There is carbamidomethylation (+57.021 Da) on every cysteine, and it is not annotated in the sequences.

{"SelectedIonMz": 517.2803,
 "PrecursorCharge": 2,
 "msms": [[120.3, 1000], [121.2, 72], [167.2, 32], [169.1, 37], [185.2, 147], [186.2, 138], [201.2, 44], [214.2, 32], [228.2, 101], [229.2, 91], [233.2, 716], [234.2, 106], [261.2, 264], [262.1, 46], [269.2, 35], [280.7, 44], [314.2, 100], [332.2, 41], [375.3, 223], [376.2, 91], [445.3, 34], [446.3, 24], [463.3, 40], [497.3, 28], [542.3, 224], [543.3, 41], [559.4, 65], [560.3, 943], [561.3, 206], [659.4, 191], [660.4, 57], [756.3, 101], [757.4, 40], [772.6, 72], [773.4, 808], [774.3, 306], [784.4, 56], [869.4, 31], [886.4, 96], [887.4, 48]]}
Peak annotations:
y_4	560.3
y_6	773.4
a_2	233.2
y_6 isotope	774.3
b_2	261.2
y_4-18	542.3
b_3	375.3
y_4 isotope	561.3
y_5	659.4
y_1	185.2
y_6-17	756.3
y_2-18	314.2
y_7	886.4
y_5 isotope	660.4
y_7 isotope	887.4
y_4^2	280.7
y_2	332.2
y_6-17 isotope	757.4
y_3	463.3
y_3-18	445.3
y_1-18	167.2
y_7-17	869.4
Putative IDs:
1. FLNVPMFR(+10) [0.99]
Calculated monoisotopic mass: 1032.5454 Da
Mass error: +0.6 ppm
Explained intensity: 69%
Bond coverage: 7 of 7
Protein match: Exportin-1 (XPO1, O14980)
Organism: Homo sapiens
Observed mass: 1032.546 Da
Residues the ladder does not order: none

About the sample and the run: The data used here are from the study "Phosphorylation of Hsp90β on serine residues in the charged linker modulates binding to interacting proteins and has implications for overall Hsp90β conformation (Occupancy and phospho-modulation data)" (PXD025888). Taxonomy: Homo sapiens. Measured on Orbitrap Fusion. Low-resolution MS/MS; allow 0.5 m/z on fragment masses.